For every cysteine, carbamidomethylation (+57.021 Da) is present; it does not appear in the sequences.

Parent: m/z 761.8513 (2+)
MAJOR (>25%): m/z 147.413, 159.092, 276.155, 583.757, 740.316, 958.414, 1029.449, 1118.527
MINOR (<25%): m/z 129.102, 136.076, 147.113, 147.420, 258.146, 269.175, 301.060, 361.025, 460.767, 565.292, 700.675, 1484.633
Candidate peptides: {"GLWHAAFYGDEEK": 0.99}
Modified residues: none | Formula: C71H95N17O21 | Precursor mass error: -0.5 ppm | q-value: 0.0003 | From protein: Ankyrin repeat domain-containing protein 39 (LOC113501502, A0A7E5WCU5) | Position in protein: 31-43 | Protein's organism: Trichoplusia ni | Precursor neutral mass: 1521.688 Da
Interpreted peaks:
147.11,y1+
276.16,y2+
740.32,y6+
958.41,y8+
1029.45,y9+
583.76,y10++
565.29,b5+
1118.53,b10+
129.10,y1-H2O+
258.15,y2-H2O+
136.08,Imm-Y
159.09,Imm-W

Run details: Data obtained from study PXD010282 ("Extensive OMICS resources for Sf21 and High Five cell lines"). Species in the dataset: Spodoptera frugiperda and Trichoplusia ni. Experimental condition: strain: High Five; material: cells; extract: tryptic peptides, high pH reversed-phase prefractionated; method: MaxQuant Andromeda peak list, HCD FTMS. The protease here was trypsin. Multiply charged fragments may be listed at their singly charged m/z, since the data were charge-deconvoluted.